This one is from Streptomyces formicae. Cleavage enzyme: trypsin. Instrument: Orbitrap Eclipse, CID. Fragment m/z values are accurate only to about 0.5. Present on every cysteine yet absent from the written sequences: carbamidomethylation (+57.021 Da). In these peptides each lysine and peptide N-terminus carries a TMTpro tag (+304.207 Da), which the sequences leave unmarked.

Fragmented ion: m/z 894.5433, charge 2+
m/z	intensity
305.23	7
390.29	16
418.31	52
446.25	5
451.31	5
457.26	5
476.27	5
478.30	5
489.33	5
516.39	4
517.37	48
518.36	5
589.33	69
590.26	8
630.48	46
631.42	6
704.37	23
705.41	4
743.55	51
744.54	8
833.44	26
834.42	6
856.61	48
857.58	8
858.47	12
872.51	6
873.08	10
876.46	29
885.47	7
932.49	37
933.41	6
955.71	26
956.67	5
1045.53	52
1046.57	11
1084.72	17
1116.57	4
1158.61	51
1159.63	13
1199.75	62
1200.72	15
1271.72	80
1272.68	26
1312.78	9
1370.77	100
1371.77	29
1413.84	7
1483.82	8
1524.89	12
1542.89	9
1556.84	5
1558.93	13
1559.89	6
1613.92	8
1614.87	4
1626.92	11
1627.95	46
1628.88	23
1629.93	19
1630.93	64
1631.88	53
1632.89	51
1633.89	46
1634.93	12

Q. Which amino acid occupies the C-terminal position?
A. R (arginine).

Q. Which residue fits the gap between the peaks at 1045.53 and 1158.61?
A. With a residue mass of 113.08, leucine or isoleucine (L/I) matches the gap of 113.08.

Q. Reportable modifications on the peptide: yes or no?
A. No reportable modification.

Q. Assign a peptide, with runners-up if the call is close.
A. LVLLLVEDLTEAR
Reliability: high

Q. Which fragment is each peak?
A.
y12 1370.77
y11 1271.72
y5 589.33
b8 1199.75
y9 1045.53
b1 418.31
y10 1158.61
b4 743.55
b2 517.37
b5 856.61
b3 630.48
y8 932.49
y12 M+1 1371.77
y11 M+1 1272.68
y7 833.44
b6 955.71
y6 704.37
b7 1084.72
a1 390.29
b8 M+1 1200.72
y10 M+1 1159.63
b11-H2O 1524.89
y9 M+1 1046.57
b9 1312.78
b11 1542.89
b5 M+1 857.58
y5 M+1 590.26
b12 1613.92
b4 M+1 744.54
b10 1413.84
precursor-H2O++ 885.47
y8 M+1 933.41
b3 M+1 631.42
y7 M+1 834.42
b2 M+1 518.36
y4 476.27
a2 489.33
b6 M+1 956.67
y6 M+1 705.41
b12 M+1 1614.87

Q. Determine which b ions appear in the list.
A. b1, b2, b3, b4, b5, b6, b7, b8, b9, b10, b11 and b12.